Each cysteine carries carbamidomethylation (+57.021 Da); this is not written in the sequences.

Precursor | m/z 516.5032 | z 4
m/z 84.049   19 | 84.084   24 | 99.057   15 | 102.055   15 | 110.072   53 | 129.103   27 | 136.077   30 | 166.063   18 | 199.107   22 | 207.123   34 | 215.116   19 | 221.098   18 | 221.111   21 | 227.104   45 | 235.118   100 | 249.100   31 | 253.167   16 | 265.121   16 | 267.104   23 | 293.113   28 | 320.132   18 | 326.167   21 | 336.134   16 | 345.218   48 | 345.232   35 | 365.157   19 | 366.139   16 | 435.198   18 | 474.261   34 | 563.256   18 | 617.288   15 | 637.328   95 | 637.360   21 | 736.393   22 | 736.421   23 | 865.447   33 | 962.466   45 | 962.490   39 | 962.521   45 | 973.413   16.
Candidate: GSEHPHEAQKPEVYELRG
Probability: 90%
Competing matches: n/a
Modifications: none
Molecular formula: C89H135N27O30
Precursor mass error: -1.5 ppm
Explained intensity: 38%
Backbone bonds with an ion: 7 of 17
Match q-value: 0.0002
From protein: Large ribosomal subunit protein uL13 (rplM, P70974)
Protein positions: 128-145
Observed mass: 2061.984 Da
Order taken from the database: G1-Q9, L16-G18
Fragment assignments:
| m/z | ion |
|---|---|
| 637.328 | y5+ |
| 110.072 | imm. H |
| 345.218 | y3+ |
| 962.490 | y8+ |
| 474.261 | y4+ |
| 865.447 | y7+ |
| 136.077 | imm. Y |
| 736.393 | y6+ |
| 215.116 | y2-NH3+ |
| 435.198 | int. PHEA |
| 563.256 | int. PHEAQ |
| 973.413 | b9+ |
| 102.055 | imm. E |

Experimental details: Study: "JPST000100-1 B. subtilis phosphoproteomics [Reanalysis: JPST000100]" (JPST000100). The sample was prepared from Bacillus subtilis. Conditions of this sample: extract: phosphopeptide enrichment. Proteolysis was carried out with trypsin. The mass spectrometer was TripleTOF 5600.